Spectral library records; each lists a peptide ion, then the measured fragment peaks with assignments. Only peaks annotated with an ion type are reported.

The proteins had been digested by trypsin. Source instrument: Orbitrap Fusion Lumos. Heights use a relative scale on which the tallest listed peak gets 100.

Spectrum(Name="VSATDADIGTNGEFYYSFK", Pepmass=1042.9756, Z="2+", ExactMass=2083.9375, mzs=np.array([120.080,129.102,130.086,131.081,136.075,147.112,159.076,159.112,169.097,173.091,187.071,187.107,217.082,240.134,242.113,260.124,270.107,288.118,294.180,301.115,302.097,311.138,327.131,334.139,341.182,359.194,375.150,381.212,403.145,448.181,456.209,526.266,527.247,544.275,642.275,660.282,707.338,854.409,1040.466,1154.518,1255.558,1294.577,1295.555,1312.579,1425.659,1611.728]), intensities=np.array([11,12,9,7,9,20,15,11,33,12,9,18,25,39,14,10,16,25,26,8,19,9,8,9,11,10,14,57,42,7,11,10,11,72,12,23,50,59,33,27,20,14,11,100,26,7]), label=["immonium F","y1-H2O+","y1-NH3+","internal SA-CO","immonium Y","y1+","internal SA","a2+","b2-H2O+","internal AT","internal DA","b2+","internal TD","b3-H2O+","internal SAT-H2O","internal SAT","internal ATD-H2O","internal ATD","y2+","internal NGE","internal DAD","internal FY","internal YY","internal GEF","b4-H2O+","b4+","internal SATD","y3+","internal TDAD","internal NGEF","b5-H2O+","y4-H2O+","b6-H2O+","y4+","b7-H2O+","b7+","y5+","y6+","y8+","y9+","y10+","y11-H2O+","y11-NH3+","y11+","y12+","y14+"])
Certainty: 99%

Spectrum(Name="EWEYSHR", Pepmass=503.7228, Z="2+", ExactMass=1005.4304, mzs=np.array([102.055,110.071,136.075,158.092,159.091,175.119,225.099,288.134,295.149,298.118,312.177,316.129,346.161,381.198,382.185,388.163,399.210,427.160,445.171,544.262,545.245,562.272,673.302,691.315,860.366,877.394]), intensities=np.array([18,6,14,2,9,30,5,31,4,40,17,6,3,3,4,2,57,10,1,3,6,95,42,100,21,9]), label=["a1+","immonium H","immonium Y","y1-NH3+","immonium W","y1+","internal SH","a2+","y2-NH3+","b2-H2O+","y2+","b2+","y5++","y3-H2O+","y3-NH3+","internal YSH","y3+","b3-H2O+","b3+","y4-H2O+","y4-NH3+","y4+","y5-H2O+","y5+","y6-NH3+","y6+"])
Certainty: 99%

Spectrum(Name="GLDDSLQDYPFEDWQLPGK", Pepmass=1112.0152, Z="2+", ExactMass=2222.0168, mzs=np.array([129.102,143.117,147.112,155.080,159.091,171.112,186.124,203.066,204.134,217.133,242.149,244.092,245.128,283.177,286.140,300.082,301.186,315.144,318.092,374.171,401.168,414.268,430.171,470.185,488.196,489.197,559.217,583.272,675.279,728.409,803.332,1216.603]), intensities=np.array([6,10,6,3,2,6,3,4,16,5,3,5,6,5,4,7,100,6,10,9,7,18,12,9,8,37,3,3,12,9,24,25]), label=["y1-H2O+","a2+","y1+","internal PG","immonium W","b2+","y2-H2O+","internal DS","y2+","internal PF-CO","internal LQ","internal QD","internal PF","y3-H2O+","b3+","internal DDS-H2O","y3+","internal WQ","internal DDS","internal PFE","b4+","y4+","internal DWQ","b5-H2O+","b5+","internal PFED","internal EDWQ","b6-H2O+","internal PFEDW","y6+","internal PFEDWQ","y10+"])
Certainty: 99%